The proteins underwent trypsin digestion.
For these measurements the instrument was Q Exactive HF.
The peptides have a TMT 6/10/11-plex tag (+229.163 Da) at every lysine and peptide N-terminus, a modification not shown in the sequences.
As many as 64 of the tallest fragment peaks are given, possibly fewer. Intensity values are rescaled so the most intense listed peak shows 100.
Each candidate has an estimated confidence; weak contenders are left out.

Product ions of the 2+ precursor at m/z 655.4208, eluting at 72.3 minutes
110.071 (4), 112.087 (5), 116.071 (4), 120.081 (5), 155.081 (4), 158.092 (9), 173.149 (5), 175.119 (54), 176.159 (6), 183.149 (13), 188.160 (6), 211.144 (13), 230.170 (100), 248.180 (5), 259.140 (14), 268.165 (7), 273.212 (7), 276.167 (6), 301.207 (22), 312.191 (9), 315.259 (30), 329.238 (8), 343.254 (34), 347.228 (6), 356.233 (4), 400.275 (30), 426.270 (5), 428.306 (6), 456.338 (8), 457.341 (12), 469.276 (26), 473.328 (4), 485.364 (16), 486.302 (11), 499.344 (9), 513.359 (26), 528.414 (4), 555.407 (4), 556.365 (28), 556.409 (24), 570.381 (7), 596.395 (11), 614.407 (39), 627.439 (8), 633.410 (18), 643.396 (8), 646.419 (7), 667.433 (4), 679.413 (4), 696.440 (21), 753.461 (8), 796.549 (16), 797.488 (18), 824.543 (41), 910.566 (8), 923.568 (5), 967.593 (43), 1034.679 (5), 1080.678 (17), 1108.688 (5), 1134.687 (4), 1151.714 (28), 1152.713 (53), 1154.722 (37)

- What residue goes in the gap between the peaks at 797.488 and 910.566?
  Here the gap is 113.078, a match for leucine or isoleucine (L/I) with its residue mass of 113.084.

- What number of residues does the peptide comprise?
  A total of 10 residues.

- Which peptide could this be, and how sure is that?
  LGITPLPLTR (confidence 0.99)

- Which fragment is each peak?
  112.087 R-NH3 immonium, 158.092 y1-NH3, 175.119 y1, 183.149 PL-CO internal, 211.144 PL internal, 230.170 tag ion, 259.140 y2-NH3, 276.167 y2, 312.191 ITP internal, 315.259 a1, 343.254 b1, 400.275 b2, 469.276 y4-NH3, 485.364 a3, 486.302 y4, 513.359 b3, 596.395 b4-H2O, 614.407 b4, 646.419 p-H2O^2, 679.413 y6-NH3, 696.440 y6, 796.549 a6, 797.488 y7, 824.543 b6, 910.566 y8, 967.593 y9, 1034.679 b8